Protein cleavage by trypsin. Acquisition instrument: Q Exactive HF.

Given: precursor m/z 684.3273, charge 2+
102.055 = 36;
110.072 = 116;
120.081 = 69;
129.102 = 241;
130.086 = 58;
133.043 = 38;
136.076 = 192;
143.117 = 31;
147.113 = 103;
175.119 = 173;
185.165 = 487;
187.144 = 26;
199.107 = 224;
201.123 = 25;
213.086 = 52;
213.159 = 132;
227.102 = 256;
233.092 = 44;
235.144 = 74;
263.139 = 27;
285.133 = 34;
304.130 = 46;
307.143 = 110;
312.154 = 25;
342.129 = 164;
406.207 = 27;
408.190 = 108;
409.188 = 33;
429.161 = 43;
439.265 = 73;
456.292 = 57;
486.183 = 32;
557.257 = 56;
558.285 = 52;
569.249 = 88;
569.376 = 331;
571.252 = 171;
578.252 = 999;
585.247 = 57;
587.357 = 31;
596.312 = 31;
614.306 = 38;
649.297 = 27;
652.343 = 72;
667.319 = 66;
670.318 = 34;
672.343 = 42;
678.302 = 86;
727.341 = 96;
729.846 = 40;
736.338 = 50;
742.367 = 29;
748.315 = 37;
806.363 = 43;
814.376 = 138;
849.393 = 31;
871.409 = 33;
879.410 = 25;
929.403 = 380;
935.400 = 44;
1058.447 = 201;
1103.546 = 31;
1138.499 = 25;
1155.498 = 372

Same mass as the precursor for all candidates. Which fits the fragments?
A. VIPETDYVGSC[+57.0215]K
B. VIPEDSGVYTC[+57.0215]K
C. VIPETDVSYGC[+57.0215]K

B, sequence VIPEDSGVYTC[+57.0215]K. Matched b and y ions: 7 for A, 12 for B and 7 for C.

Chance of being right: 99%
Ion assignments: 102.06 -> E immonium | 129.10 -> y1-H2O | 130.09 -> y1-NH3 | 133.04 -> C(cam) immonium | 136.08 -> Y immonium | 147.11 -> y1 | 185.17 -> a2 | 199.11 -> PE-CO internal | 213.16 -> b2 | 227.10 -> PE internal | 235.14 -> VY-CO internal | 263.14 -> VY internal | 307.14 -> y2 | 342.13 -> PED internal | 408.19 -> y3 | 429.16 -> PEDS internal | 486.18 -> PEDSG internal | 569.25 -> y10-H2O(2+) | 571.25 -> y4 | 578.25 -> y10(2+) | 585.25 -> PEDSGV internal | 670.32 -> y5 | 727.34 -> y6 | 814.38 -> y7 | 929.40 -> y8 | 1058.45 -> y9 | 1155.50 -> y10